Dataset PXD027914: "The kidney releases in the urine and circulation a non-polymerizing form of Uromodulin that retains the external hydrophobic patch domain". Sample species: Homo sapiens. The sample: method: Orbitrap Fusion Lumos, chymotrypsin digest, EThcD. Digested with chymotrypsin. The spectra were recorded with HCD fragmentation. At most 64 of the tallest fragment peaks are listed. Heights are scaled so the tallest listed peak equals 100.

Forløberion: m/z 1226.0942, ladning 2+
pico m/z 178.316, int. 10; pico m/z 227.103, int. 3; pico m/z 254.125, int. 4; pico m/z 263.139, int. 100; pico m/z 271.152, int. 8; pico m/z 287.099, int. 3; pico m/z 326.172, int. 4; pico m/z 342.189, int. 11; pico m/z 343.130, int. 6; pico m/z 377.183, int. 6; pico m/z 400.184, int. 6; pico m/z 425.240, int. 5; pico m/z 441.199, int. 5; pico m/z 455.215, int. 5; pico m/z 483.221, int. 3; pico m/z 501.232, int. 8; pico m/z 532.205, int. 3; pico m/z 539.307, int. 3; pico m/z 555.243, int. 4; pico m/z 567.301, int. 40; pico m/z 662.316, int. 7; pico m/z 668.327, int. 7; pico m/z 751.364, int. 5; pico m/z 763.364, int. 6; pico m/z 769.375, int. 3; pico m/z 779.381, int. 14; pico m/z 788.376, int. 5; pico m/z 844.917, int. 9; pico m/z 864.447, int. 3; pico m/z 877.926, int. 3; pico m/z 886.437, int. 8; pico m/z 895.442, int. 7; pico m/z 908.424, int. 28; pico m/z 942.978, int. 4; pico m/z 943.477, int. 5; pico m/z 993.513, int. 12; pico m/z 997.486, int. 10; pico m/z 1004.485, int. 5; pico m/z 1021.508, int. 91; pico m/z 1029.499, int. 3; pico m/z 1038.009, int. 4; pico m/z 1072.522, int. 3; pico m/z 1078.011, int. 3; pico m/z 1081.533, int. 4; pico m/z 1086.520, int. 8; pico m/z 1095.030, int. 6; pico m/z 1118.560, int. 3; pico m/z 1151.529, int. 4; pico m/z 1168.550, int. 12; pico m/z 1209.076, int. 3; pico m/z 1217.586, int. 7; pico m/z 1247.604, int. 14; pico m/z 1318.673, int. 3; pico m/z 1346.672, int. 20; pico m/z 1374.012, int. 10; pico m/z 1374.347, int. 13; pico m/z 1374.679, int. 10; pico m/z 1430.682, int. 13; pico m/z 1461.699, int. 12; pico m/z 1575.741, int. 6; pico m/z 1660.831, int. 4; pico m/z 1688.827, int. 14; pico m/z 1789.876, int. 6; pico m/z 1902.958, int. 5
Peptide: NRAPQPDELPEVDNLTLDGNPF
Confidence in the match: 0.99
Modifications: none; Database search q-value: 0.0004
Fragment assignments: 263.139 [y2+]; 377.183 [y3+]; 662.316 [y6+]; 763.364 [y7+]; 1430.682 [y13+]; 271.152 [b2+]; 342.189 [b3+]; 567.301 [b5+]; 779.381 [b7+]; 908.424 [b8+]; 1021.508 [b9+]; 1118.560 [b10+]; 1247.604 [b11+]; 1346.672 [b12+]; 1461.699 [b13+]; 1575.741 [b14+]; 788.376 [b14++]; 1688.827 [b15+]; 844.917 [b15++]; 1789.876 [b16+]; 895.442 [b16++]; 1902.958 [b17+]; 1038.009 [b19++]; 1095.030 [b20++]; 532.205 [y5-NH3+]; 254.125 [b2-NH3+]; 1004.485 [b9-NH3+]; 886.437 [b16-H2O++]; 942.978 [b17-H2O++]; 943.477 [b17-NH3++]; 1029.499 [b19-NH3++]; 1086.520 [b20-NH3++]; 539.307 [a5+]; 993.513 [a9+]; 1318.673 [a12+]; 1660.831 [a15+]; 1217.586 [parent-NH3++]; 227.103 [internal PE]; 287.099 [internal DGN]; 326.172 [internal PEV]; 400.184 [internal LDGN]; 441.199 [internal PEVD]; 455.215 [internal PDEL]; 555.243 [internal PEVDN]; 668.327 [internal PEVDNL]